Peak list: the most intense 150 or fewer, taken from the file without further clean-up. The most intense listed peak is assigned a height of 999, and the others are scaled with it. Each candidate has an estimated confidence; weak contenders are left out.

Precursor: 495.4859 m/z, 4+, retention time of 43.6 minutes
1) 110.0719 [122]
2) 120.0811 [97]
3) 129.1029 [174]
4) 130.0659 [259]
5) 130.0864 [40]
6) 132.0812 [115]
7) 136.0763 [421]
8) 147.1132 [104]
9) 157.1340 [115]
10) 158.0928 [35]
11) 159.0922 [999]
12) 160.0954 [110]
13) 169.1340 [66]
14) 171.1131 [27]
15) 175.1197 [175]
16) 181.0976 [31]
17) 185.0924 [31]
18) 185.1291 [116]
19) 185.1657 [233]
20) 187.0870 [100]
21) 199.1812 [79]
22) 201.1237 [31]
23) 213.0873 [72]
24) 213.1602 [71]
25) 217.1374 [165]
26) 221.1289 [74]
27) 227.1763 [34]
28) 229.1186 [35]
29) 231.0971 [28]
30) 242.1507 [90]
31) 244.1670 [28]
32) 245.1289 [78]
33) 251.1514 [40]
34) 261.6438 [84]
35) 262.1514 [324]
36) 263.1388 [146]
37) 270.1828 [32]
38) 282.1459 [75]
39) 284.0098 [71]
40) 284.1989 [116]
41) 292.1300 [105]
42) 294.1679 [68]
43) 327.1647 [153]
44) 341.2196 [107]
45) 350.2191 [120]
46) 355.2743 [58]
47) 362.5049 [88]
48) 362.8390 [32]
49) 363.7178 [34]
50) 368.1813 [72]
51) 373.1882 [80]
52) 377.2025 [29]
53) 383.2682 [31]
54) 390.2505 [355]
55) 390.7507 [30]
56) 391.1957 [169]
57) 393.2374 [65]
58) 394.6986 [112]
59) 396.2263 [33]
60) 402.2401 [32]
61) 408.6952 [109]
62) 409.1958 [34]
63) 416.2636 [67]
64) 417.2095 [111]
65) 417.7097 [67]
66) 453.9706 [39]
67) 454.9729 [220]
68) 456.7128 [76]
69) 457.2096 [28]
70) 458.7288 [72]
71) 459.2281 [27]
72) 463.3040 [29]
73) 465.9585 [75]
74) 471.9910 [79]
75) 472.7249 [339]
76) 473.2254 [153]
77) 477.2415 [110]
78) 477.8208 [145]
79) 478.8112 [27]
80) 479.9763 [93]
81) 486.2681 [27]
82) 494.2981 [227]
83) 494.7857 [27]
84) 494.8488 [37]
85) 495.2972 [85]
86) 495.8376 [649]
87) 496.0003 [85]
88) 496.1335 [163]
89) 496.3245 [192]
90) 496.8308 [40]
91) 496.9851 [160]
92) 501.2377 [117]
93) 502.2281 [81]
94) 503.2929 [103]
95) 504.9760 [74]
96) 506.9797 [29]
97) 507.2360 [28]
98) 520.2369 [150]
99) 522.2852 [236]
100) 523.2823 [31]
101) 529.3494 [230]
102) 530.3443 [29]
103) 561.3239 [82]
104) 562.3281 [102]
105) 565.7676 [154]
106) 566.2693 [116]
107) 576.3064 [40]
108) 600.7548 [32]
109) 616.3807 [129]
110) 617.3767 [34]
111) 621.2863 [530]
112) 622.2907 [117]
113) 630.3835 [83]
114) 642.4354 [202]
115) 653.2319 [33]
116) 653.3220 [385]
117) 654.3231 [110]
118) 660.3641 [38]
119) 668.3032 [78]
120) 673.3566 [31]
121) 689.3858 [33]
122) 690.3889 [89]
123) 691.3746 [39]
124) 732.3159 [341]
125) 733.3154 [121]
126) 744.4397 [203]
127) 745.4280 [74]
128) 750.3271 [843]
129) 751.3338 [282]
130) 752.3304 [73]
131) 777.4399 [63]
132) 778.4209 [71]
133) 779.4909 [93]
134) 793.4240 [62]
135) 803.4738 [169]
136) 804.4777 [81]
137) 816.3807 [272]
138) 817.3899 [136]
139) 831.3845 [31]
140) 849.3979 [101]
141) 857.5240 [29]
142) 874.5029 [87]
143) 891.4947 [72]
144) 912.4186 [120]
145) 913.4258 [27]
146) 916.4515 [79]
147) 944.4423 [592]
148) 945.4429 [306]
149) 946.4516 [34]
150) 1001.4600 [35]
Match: RHVEMYQWVETEESR
Estimated confidence: near certain, 99%
Molecular formula: C85H127N25O28S
Calculated mass: 1977.9003 Da
Precursor mass error: +7.2 ppm
Intensity explained: 48%
Source protein: Transmembrane protein 43 (TMEM43, Q9BTV4)
Organism: Homo sapiens
Order taken from the database: R1-H2
Annotation:
110.0719 immonium H
136.0763 immonium Y
158.0928 y1-NH3
159.0922 immonium W
160.0954 immonium W+i
175.1197 y1
201.1237 int. VE-CO
213.0873 int. ET-H2O
229.1186 int. VE
231.0971 int. ET
245.1289 y2-NH3
261.6438 b4²⁺
262.1514 y2
292.1300 int. YQ
294.1679 b2
327.1647 b5²⁺
373.1882 y3-H2O
391.1957 y3
393.2374 b3
408.6952 b6²⁺
409.1958 b6²⁺+i
472.7249 b7²⁺
473.2254 b7²⁺+i
502.2281 y4-H2O
520.2369 y4
522.2852 b4
565.7676 b8²⁺
566.2693 b8²⁺+i
621.2863 y5
622.2907 y5+i
653.3220 b5
654.3231 b5+i
732.3159 y6-H2O
733.3154 y6-H2O+i
750.3271 y6
751.3338 y6+i
752.3304 y6+2i
816.3807 b6
817.3899 b6+i
831.3845 y7-H2O
849.3979 y7
916.4515 a7
944.4423 b7
945.4429 b7+i
946.4516 b7+2i
Apparently also in the isolation window: LVHIIGALR, 2+, precursor 496.33. Ions: b2 213.1602, b3 350.2191, y4 416.2636, b4 463.3040, y5 529.3494, y6 642.4354, y7 779.4909

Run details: The analysed material came from Homo sapiens. Proteolysis: trypsin. Spectra were acquired by HCD fragmentation.